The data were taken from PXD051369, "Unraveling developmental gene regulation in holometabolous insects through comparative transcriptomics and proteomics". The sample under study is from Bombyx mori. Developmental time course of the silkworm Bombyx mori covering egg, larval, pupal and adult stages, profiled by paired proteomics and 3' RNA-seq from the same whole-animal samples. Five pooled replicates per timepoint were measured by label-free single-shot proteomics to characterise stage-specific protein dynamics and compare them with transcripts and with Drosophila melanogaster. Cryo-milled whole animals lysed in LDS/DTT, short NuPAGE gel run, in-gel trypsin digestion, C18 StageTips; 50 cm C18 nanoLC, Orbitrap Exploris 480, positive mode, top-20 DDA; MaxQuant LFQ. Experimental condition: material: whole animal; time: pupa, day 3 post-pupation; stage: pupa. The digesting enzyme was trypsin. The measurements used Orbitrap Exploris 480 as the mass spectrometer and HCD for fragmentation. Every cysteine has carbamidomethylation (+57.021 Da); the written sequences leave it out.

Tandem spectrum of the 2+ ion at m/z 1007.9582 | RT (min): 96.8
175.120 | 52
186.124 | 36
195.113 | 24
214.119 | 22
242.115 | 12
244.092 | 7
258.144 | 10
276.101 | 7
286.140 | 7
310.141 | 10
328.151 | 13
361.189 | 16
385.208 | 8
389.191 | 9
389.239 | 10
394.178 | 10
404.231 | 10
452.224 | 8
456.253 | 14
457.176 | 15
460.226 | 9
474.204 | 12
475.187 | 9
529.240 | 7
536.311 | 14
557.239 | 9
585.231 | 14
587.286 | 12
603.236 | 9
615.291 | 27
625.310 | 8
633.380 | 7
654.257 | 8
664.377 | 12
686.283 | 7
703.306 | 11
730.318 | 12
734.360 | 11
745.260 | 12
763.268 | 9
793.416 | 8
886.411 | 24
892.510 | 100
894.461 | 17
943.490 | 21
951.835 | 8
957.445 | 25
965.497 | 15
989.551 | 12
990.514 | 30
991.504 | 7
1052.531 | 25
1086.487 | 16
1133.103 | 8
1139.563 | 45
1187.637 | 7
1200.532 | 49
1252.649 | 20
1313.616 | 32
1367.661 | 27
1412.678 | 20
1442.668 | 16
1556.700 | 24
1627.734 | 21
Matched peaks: 389.239 y3+ +LEK; 536.311 y4+ +F; 793.416 y6+ +EQ; 894.461 y7+ +T; 965.497 y8+ +A; 1052.531 y9+ +S; 1139.563 y10+ +S; 1252.649 y11+ +L; 1412.678 y12+ +C; 328.151 b3+ +[Acetyl]-LGD; 475.187 b4+ +M[Oxidation]; 258.144 y2-H2O+; 195.113 b2-H2O+; 310.141 b3-H2O+; 457.176 b4-H2O+; 585.231 b5-H2O+; 745.260 b6-H2O+
Putative IDs:
  [Acetyl]-LGDM[Oxidation]QCLSSATEQFLEK (prob. 75%)